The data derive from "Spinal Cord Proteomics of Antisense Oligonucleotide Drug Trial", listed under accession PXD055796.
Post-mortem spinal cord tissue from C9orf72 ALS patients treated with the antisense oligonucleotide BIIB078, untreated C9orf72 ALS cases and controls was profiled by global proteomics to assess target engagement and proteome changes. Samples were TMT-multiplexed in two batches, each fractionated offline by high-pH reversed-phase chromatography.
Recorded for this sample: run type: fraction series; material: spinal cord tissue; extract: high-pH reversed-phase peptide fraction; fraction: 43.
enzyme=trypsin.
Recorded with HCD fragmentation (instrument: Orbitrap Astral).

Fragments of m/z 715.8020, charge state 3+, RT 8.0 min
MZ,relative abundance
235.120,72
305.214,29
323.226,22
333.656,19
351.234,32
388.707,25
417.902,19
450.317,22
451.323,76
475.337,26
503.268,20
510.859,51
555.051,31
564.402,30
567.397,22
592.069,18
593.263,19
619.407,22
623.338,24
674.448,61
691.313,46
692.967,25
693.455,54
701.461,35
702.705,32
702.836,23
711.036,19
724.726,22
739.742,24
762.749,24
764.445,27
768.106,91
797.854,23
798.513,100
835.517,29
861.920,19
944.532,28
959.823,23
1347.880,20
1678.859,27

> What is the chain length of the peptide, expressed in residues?
11 residues in total.

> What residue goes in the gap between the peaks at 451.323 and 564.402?
The interval measures 113.079 and matches leucine or isoleucine (L/I), residue mass 113.084.

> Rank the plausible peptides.
[+304.2071]-K[+304.2071]LVAIVDPHIK[+304.2071] (high)

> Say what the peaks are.
451.323 y1 +K[+304.2071], 564.402 y2 +I, 701.461 y3 +H, 351.234 y3 2+, 798.513 y4 +P, 475.337 b3 2+ +[+304.2071]-K[+304.2071]LV, 510.859 b4 2+ +A, 567.397 b5 2+ +I, 1347.880 b7 +VD, 674.448 b7 2+, 305.214 intact tag

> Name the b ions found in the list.
b3, b4, b5 and b7.

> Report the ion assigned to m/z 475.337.
The ion b3 2+ gives the peak at m/z 475.337; it corresponds to the first 3 residues (KLV), charge 2+.

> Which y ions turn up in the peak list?
y1, y2, y3 and y4.